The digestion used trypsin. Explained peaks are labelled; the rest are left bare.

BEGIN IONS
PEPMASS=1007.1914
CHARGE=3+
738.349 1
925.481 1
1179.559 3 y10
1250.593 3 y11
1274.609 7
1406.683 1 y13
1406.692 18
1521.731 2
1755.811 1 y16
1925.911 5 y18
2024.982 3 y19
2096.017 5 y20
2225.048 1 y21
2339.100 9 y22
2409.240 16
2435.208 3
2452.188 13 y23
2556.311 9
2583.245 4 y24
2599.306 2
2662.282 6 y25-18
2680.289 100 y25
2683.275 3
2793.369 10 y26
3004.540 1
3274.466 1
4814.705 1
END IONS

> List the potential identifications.
ILIPMINEAVGIYADGVASKEEIDEAMK (prob. 0.99)

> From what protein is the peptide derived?
3-hydroxybutyryl-CoA dehydrogenase (hbd, P45364), residues 189 to 216.

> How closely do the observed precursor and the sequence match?
Error +7.6 ppm vs. calculated m/z 1007.1837.